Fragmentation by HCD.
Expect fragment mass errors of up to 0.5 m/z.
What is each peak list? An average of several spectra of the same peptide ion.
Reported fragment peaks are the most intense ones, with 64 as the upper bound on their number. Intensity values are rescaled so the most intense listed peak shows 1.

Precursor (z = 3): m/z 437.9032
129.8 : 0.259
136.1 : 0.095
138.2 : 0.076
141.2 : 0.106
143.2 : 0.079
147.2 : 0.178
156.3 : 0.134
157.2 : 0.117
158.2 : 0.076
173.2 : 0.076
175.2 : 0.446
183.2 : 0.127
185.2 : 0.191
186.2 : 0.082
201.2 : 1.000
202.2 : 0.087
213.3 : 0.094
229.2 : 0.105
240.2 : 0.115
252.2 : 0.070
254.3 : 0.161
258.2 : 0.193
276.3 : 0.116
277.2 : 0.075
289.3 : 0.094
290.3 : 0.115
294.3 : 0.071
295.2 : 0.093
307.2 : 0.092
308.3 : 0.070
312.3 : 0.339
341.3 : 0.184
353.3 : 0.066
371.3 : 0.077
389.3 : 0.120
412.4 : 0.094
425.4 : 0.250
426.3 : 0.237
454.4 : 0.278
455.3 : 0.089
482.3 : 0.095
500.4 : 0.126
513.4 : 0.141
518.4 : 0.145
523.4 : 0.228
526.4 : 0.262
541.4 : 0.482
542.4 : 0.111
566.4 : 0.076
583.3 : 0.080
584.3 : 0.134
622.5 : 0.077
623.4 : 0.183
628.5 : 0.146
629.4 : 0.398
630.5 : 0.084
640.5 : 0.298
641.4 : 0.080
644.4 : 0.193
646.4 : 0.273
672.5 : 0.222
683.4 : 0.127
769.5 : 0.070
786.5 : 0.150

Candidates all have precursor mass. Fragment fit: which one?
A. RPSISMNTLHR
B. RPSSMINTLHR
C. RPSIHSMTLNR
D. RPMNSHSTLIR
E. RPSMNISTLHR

Option A. Matched b and y ion counts: 14 for A, 12 for B, 8 for C, 4 for D and 11 for E.

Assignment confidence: 99%
Marked peaks:
y1	175.2
b2	254.3
y2-H2O	294.3
y2-NH3	295.2
y2	312.3
b3	341.3
y3	425.4
b4	454.4
b4 isotope	455.3
b5-H2O	523.4
y4	526.4
b5	541.4
b5 isotope	542.4
y5-H2O	622.5
y5	640.5
y5 isotope	641.4
b6	672.5
b7-NH3	769.5
b7	786.5